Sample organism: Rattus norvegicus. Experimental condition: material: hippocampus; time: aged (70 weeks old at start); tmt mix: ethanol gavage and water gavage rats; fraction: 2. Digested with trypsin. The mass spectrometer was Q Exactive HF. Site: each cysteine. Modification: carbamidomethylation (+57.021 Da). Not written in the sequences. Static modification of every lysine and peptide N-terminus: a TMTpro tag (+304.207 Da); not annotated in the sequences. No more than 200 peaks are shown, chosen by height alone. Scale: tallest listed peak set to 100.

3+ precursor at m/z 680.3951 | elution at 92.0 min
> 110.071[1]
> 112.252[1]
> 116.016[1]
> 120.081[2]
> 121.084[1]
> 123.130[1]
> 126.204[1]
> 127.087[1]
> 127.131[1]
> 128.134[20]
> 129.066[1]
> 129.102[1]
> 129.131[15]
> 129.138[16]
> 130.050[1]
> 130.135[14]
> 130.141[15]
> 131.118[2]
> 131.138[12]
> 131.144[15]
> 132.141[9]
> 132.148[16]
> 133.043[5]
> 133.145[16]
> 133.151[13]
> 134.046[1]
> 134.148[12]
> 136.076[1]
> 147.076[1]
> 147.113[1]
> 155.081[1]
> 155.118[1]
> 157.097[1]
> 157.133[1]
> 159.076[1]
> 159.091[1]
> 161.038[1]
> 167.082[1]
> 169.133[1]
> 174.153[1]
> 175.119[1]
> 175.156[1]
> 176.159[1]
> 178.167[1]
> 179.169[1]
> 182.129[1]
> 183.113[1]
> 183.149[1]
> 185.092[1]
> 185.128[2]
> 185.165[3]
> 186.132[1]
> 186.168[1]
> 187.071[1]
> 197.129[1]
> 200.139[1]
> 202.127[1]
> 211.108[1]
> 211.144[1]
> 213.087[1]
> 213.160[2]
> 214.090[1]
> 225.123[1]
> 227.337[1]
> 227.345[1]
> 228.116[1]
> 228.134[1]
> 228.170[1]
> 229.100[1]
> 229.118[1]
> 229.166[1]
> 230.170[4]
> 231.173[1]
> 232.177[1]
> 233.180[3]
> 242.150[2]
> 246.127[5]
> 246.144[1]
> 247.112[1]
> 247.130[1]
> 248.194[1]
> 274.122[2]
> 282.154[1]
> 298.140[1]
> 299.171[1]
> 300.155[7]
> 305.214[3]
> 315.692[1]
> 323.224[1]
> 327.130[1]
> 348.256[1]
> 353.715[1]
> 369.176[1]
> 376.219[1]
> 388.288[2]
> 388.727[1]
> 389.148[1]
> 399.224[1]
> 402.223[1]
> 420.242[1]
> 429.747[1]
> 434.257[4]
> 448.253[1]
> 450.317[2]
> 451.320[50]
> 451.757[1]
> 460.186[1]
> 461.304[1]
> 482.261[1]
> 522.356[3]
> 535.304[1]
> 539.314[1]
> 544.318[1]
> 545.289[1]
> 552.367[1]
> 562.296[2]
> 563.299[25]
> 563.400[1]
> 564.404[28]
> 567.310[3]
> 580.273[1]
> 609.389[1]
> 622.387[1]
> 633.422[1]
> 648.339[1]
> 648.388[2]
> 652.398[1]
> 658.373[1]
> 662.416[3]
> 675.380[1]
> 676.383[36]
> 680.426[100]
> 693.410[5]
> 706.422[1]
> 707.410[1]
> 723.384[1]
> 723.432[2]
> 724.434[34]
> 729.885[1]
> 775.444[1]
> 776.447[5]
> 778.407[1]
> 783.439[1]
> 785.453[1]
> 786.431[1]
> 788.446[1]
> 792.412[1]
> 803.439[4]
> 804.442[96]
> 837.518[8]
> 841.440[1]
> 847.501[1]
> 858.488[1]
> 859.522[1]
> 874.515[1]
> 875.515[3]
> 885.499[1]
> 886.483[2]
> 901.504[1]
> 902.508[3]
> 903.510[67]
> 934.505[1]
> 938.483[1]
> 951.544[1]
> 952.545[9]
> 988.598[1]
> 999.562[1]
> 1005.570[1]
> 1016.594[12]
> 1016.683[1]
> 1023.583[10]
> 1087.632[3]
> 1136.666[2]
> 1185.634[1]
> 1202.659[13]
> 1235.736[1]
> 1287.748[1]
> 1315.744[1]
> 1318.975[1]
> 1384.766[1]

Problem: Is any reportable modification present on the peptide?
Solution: Negative.

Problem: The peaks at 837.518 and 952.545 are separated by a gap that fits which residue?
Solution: That is a gap of 115.027, so it matches aspartate (D) (residue mass 115.027).

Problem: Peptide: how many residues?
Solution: It has 12 residues.

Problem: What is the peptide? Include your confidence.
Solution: {"EELQVIADLCIK": "near certain, 99%"}

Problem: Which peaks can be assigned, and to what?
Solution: 804.442 b4, 903.510 b5, 451.320 y1, 676.383 b3, 724.434 y3, 564.404 y2, 563.299 b2, 128.134 reporter, 132.148 reporter, 133.145 reporter, 129.138 reporter, 129.131 reporter, 130.141 reporter, 131.144 reporter, 130.135 reporter, 133.151 reporter, 1202.659 b8, 131.138 reporter, 134.148 reporter, 1016.594 b6, 1023.583 y6, 132.141 reporter, 952.545 y5, 837.518 y4, 300.155 int IAD, 246.127 int LC-CO, 133.043 imm C(cam), 776.447 a4, 434.257 b1, 875.515 a5, 305.214 tag ion, 185.165 int VI-CO, 1087.632 b7, 274.122 int LC, 242.150 int LQ, 1136.666 y7, 886.483 b5-NH3, 213.160 int VI, 185.128 int IA, 648.388 a3, 399.224 int VIAD, 658.373 b3-H2O, 389.148 int DLC, 1315.744 b9, 786.431 b4-H2O, 460.186 int ADLC, 157.133 int IA-CO, 228.134 int QV, 707.410 y3-NH3, 535.304 a2, 988.598 a6, 187.071 int AD, 1005.570 y6-H2O, 885.499 b5-H2O, 229.118 int DL, 200.139 int QV-CO, 1185.634 b8-NH3, 706.422 y3-H2O, 159.076 int AD-CO, 545.289 b2-H2O, 247.130 int LC-CO iso1, 1287.748 a9, 127.131 reporter, 999.562 b6-NH3, 1235.736 y8, 186.132 int IA iso1, 186.168 int VI-CO iso1, 134.046 imm C(cam) iso1